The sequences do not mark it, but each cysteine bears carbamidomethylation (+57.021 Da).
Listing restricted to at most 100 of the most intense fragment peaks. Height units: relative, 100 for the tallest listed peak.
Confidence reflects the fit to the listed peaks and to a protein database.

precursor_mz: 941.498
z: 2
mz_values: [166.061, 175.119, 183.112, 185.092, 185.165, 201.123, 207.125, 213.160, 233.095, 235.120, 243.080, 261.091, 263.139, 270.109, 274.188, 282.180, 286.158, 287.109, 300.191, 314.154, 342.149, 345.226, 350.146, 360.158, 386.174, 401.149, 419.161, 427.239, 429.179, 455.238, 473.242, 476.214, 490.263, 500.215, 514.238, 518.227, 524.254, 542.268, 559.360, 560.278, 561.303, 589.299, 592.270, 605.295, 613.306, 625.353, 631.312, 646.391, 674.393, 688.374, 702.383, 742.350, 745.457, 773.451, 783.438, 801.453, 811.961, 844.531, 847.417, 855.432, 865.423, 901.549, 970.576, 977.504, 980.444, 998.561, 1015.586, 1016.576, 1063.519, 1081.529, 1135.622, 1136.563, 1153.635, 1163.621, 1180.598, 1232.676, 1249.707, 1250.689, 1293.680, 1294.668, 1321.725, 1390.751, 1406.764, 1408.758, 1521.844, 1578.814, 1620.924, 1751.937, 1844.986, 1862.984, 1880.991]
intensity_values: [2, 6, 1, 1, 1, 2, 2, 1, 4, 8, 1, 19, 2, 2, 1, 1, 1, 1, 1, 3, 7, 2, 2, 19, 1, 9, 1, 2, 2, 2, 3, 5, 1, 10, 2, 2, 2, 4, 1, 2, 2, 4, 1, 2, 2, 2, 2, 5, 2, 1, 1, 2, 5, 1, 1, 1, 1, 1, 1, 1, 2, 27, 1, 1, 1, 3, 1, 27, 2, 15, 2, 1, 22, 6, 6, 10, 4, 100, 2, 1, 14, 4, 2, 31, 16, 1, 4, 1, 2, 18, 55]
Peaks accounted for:
490.263 → y5
605.295 → y6
742.350 → y7
855.432 → y8
1081.529 → y10
1180.598 → y11
1293.680 → y12
1406.764 → y13
1578.814 → y15
476.214 → b4
589.299 → b5
702.383 → b6
801.453 → b7
1063.519 → y10-H2O
286.158 → b2-H2O
783.438 → b7-H2O
561.303 → a5
674.393 → a6
773.451 → a7
Match: (+27.99)-FKGDIIVPELHDASGQK
Assignment confidence: toss-up, 40%
Measured neutral mass: 1880.981 Da

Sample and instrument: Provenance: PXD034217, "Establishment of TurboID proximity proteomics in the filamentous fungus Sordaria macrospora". Species sampled: Sordaria macrospora. The sample: material: mycelium; medium: Sordaria Westergaard's medium with 50 nM biotin and 40 mg/L arginine; time: 4 days growth; treatment: biotin boost 10 µM, 30 min; extract: biotin affinity purification (Strep-Tactin). Proteolytic enzyme: trypsin. Data were collected on Q Exactive HF. Fragment peaks have been charge-reduced to 1+ wherever their charge could be determined.